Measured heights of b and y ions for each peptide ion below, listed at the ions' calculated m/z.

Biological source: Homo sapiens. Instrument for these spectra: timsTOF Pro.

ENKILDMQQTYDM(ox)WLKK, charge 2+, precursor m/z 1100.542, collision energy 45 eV
244.093,110 [b2] 713.383,126 [b6] 721.407,98 [y5] 836.433,96 [y6]
1100.541,1000 [b9] 1100.545,291 [y8] 1479.678,58 [b12]

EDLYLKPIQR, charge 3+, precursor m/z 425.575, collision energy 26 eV
303.178,213 [y2] 358.161,234 [b3] 377.750,508 [y6++] 416.262,369 [y3]
459.282,152 [y7++] 513.314,1000 [y4] 515.824,254 [y8++] 521.224,205 [b4]
641.409,279 [y5] 754.493,254 [y6] 917.557,176 [y7]

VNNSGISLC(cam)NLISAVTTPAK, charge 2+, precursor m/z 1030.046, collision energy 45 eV
315.203,1000 [y3] 328.162,356 [b3] 415.194,405 [b4] 416.250,276 [y4]
472.215,589 [b5] 517.298,399 [y5] 585.299,981 [b6] 616.366,307 [y6]
672.331,184 [b7] 687.404,294 [y7] 774.436,276 [y8] 785.415,429 [b8]
887.520,337 [y9] 945.446,61 [b9] 1000.604,227 [y10] 1114.647,135 [y11]
1172.573,203 [b11] 1274.677,282 [y12] 1372.689,344 [b13] 1387.761,251 [y13]
1474.793,172 [y14]

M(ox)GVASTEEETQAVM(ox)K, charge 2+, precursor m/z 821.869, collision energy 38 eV
304.133,954 [b3] 375.170,738 [b4] 393.217,754 [y3] 464.254,323 [y4]
563.249,400 [b6] 592.312,492 [y5] 692.292,1000 [b7] 693.360,692 [y6]
821.335,984 [b8] 822.403,1000 [y7] 950.377,523 [b9] 951.445,861 [y8]
1080.488,338 [y9] 1181.535,892 [y10] 1268.568,338 [y11] 1339.605,154 [y12]
1438.673,154 [y13]

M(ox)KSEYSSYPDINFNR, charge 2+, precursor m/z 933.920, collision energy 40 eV
276.138,1000 [b2] 436.230,211 [y3] 492.212,504 [b4] 550.273,542 [y4]
655.276,752 [b5] 663.357,367 [y5] 742.308,239 [b6] 829.340,101 [b7]
875.437,413 [y7] 992.403,330 [b8] 1038.500,431 [y8] 1089.456,477 [b9]
1125.532,119 [y9] 1212.564,211 [y10] 1317.567,101 [b11] 1375.628,330 [y11]
1591.702,395 [y13]

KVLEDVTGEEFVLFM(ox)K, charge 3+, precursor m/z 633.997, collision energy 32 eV
294.148,622 [y2] 327.188,952 [y5++] 341.255,583 [b3] 441.217,728 [y3]
470.297,456 [b4] 554.301,553 [y4] 558.276,291 [y9++] 585.324,437 [b5]
653.369,408 [y5] 673.846,728 [b12++] 684.393,757 [b6] 730.388,466 [b13++]
785.440,622 [b7] 800.438,359 [y6] 842.462,476 [b8] 929.480,379 [y7]
971.504,1000 [b9] 1058.523,126 [y8] 1100.547,641 [b10] 1247.615,117 [b11]
1346.684,97 [b12]

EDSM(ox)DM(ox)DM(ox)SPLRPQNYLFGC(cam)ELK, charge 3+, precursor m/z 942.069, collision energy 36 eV
479.144,308 [b4] 515.257,974 [y8++] 549.270,910 [y4] 606.292,333 [y5]
636.308,603 [y10++] 684.834,692 [y11++] 728.773,769 [b12++] 753.360,769 [y6]
762.885,808 [y12++] 856.234,590 [b7] 866.444,321 [y7] 867.953,1000 [y14++]
898.350,423 [b15++] 911.469,308 [y15++] 1029.507,551 [y8] 1042.501,513 [y17++]
1109.958,744 [b18++] 1116.018,680 [y18++] 1138.469,705 [b19++] 1173.532,731 [y19++]
1290.566,474 [y21++] 1300.438,154 [b11] 1368.662,628 [y11]

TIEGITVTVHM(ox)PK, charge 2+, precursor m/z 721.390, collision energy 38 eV
215.139,415 [b2] 244.166,943 [y2] 391.201,481 [y3] 401.203,519 [b4]
528.260,509 [y4] 615.335,255 [b6] 627.328,802 [y5] 728.376,208 [y6]
827.444,453 [y7] 928.492,1000 [y8] 1098.598,245 [y10] 1198.614,104 [b11]
1227.640,330 [y11]

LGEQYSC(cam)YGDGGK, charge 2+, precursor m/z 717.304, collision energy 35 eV
261.156,762 [y3] 300.155,322 [b3] 376.183,378 [y4] 428.214,406 [b4]
433.204,581 [y5] 591.277,602 [b5] 596.267,587 [y6] 678.309,280 [b6]
756.298,406 [y7] 843.330,385 [y8] 1001.403,154 [b8] 1006.393,1000 [y9]
1134.452,91 [y10] 1173.452,70 [b10] 1263.495,161 [y11] 1320.516,161 [y12]

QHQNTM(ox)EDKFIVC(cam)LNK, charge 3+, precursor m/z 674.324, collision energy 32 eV
261.156,280 [y2] 266.125,242 [b2] 374.240,656 [y3] 378.658,54 [b6++]
394.183,70 [b3] 508.226,215 [b4] 534.270,409 [y4] 568.810,280 [y9++]
609.274,296 [b5] 633.332,371 [y10++] 633.339,1000 [y5] 744.351,263 [b12++]
746.423,247 [y6] 756.309,167 [b6] 814.395,296 [y13++] 878.424,253 [y14++]
885.352,215 [b7] 893.491,290 [y7] 1000.379,247 [b8]

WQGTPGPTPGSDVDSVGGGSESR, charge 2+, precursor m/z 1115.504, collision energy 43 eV
649.290,681 [y7] 825.389,420 [b8] 835.390,420 [y9] 950.417,855 [y10]
1049.486,1000 [y11]

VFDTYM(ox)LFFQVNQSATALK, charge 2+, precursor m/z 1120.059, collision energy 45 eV
331.234,588 [y3] 432.282,1000 [y4] 503.319,191 [y5] 590.351,985 [y6]
718.409,323 [y7] 773.317,765 [b6] 832.452,765 [y8] 886.401,309 [b7]
931.521,588 [y9] 1033.470,868 [b8] 1059.579,691 [y10] 1180.538,779 [b9]
1206.648,794 [y11] 1308.597,750 [b10]